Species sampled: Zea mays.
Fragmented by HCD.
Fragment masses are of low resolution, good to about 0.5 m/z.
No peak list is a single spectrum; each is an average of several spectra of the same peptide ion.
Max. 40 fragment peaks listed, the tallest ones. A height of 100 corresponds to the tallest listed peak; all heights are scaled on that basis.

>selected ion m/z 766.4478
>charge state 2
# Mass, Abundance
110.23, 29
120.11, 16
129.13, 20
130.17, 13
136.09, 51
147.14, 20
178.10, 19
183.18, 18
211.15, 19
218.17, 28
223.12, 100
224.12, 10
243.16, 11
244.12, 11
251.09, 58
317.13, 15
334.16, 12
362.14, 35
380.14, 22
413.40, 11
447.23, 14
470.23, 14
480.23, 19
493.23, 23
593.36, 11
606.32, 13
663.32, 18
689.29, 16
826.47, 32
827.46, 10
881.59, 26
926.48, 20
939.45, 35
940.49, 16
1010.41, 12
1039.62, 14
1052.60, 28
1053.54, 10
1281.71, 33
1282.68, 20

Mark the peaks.
129.13 y1-H2O; 136.09 imm(Y); 147.14 y1; 218.17 y2; 223.12 a2; 251.09 b2; 317.13 y3; 362.14 b3-H2O; 380.14 b3; 470.23 b8²⁺; 480.23 y4; 493.23 b4; 593.36 y5; 606.32 b5; 663.32 b6; 826.47 b7; 827.46 b7 iso1; 926.48 y8; 939.45 b8; 940.49 b8 iso1; 1039.62 y9; 1052.60 b9; 1053.54 b9 iso1; 1281.71 y11; 1282.68 y11 iso1

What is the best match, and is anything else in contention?
HIEILGYLLYVAK
How sure: 0.99

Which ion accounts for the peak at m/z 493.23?
Peak m/z 493.23 -> b4: the first 4 residues (HIEI), charge 1+.

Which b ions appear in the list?
b2, b3, b4, b5, b6, b7, b8 and b9.

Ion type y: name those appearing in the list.
y1, y2, y3, y4, y5, y8, y9 and y11.